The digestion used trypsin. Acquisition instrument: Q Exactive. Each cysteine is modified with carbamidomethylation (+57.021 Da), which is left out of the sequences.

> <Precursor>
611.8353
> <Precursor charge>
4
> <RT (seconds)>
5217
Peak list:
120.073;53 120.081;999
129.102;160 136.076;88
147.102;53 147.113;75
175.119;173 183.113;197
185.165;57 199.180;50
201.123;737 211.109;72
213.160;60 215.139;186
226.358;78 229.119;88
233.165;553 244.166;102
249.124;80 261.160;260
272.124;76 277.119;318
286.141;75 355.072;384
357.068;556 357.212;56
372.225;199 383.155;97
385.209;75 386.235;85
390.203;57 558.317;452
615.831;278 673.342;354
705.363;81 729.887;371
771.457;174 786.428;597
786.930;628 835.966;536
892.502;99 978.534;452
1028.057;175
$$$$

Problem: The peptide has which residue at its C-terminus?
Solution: Arginine, symbol R.

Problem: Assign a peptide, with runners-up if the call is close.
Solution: IFEVGDIVLLDDTKDVGAVNRR
Estimated confidence: 0.99
Not ruled out: none

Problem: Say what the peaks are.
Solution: 175.12 = y1+, 771.46 = y7+, 386.24 = y7++, 558.32 = y10++, 615.83 = y11++, 673.34 = y12++, 729.89 = y13++, 786.43 = y14++, 835.97 = y15++, 892.50 = y16++, 978.53 = y18++, 1028.06 = y19++, 261.16 = b2+, 390.20 = b3+, 233.17 = a2+, 185.17 = int. IV-CO, 201.12 = int. EV-CO, 211.11 = int. EV-H2O, 213.16 = int. IV, 229.12 = int. EV, 249.12 = int. FE-CO, 272.12 = int. VGD, 277.12 = int. FE, 286.14 = int. EVG, 385.21 = int. VGDI, 120.08 = imm. F, 786.93 = y14++ 13C

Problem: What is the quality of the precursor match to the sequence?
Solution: We calculate m/z 611.8340, so the error is +2.0 ppm.

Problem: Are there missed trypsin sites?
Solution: Missed cleavage count: 2; located after K14 and R21.

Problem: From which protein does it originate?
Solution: phenylalanine--tRNA ligase (LOC101268498, A0A3Q7E8X9), residues 518 to 539.